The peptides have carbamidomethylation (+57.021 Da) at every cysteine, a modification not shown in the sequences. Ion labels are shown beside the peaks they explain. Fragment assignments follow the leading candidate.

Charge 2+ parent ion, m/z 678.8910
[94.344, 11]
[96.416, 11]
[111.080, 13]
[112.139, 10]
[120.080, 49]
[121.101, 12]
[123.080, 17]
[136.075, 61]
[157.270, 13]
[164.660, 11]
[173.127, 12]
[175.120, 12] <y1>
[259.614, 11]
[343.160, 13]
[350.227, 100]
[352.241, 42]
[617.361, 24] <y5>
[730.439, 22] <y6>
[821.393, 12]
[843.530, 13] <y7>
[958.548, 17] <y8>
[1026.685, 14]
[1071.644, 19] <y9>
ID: GDILDLLLETVR (prob. 99%)
PTMs: none; Monoisotopic mass: 1355.7660 Da; Precursor mass error: +1.0 ppm; Matched intensity: 21%; Bonds covered: 6 of 11; Protein's organism: Mytilus edulis; Neutral mass: 1355.767 Da; Order not shown by the fragments: G1-I3, L8-V11

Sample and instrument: organism=Mytilus edulis. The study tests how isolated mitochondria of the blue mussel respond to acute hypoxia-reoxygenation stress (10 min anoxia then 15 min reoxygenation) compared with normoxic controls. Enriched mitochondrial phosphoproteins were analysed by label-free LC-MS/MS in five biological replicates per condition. Conditions of this sample: material: digestive gland mitochondria; extract: phosphoprotein enrichment; treatment: normoxic control. Enzyme used for proteolysis: trypsin. Data were collected on Q Exactive.